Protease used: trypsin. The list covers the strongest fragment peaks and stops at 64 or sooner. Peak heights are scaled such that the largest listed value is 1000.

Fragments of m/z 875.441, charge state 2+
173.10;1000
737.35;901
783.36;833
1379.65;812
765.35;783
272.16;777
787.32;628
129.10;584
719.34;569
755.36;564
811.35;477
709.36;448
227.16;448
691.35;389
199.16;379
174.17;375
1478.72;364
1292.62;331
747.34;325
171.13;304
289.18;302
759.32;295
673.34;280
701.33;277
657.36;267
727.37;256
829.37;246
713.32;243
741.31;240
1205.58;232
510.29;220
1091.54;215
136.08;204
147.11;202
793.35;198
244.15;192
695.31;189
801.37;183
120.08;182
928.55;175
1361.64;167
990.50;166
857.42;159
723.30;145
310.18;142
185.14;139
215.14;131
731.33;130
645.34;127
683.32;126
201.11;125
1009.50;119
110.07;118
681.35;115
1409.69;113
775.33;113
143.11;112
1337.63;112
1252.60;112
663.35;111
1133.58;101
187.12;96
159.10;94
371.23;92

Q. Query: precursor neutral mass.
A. It is 1748.867 Da, since (m/z − 1.00728) × 2 gives that value.

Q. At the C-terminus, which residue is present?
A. Lysine, symbol K.

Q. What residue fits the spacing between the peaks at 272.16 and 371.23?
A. The match is valine (V): gap 99.07, residue mass 99.07.

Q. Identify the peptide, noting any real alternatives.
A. TAVVSSNTDFAFSLYK
Est. probability: 99%

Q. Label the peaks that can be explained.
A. y2 +YK at 310.18 | y4 +SL at 510.29 | y5 +F at 657.36 | y8 +DFA at 990.50 | y9 +T at 1091.54 | y10 +N at 1205.58 | y11 +S at 1292.62 | y12 +S at 1379.65 | y13 +V at 1478.72 | b3 +TAV at 272.16 | b4 +V at 371.23 | y12-H2O at 1361.64 | Imm-F at 120.08 | Imm-Y at 136.08

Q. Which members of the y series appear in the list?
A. y2, y4, y5, y8, y9, y10, y11, y12 and y13.

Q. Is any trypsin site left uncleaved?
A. No missed sites.

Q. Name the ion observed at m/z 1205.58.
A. It is y10 at m/z 1205.58: the last 10 residues (NTDFAFSLYK), charge 1+.